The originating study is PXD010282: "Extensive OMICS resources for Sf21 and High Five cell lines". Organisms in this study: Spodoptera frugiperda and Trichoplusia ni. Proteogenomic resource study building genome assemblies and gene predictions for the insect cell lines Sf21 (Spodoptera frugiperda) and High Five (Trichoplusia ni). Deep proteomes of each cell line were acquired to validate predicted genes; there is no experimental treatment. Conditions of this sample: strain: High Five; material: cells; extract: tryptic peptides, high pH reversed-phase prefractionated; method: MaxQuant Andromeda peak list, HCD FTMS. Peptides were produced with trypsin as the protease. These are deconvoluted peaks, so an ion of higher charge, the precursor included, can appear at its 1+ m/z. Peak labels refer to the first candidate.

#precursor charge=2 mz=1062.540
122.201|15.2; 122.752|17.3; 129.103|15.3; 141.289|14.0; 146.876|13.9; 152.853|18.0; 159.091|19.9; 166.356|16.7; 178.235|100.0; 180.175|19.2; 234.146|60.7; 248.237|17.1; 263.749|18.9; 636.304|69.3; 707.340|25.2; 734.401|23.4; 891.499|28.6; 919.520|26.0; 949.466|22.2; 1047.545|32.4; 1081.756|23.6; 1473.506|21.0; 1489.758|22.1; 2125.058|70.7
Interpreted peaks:
129.10	y1-H2O
159.09	imm. W
234.15	y2
636.30	y5
707.34	y6
734.40	b6
949.47	y8
Suggested sequence: LLNQHQALEQELASWESK
Confidence: probable
Theoretical neutral mass: 2123.0647 Da
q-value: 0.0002
Taxon: Trichoplusia ni
Measured neutral mass: 2123.065 Da
Order taken from the database: L1-Q6, A7-Q10, E11-L12, S14-E16, S17-K18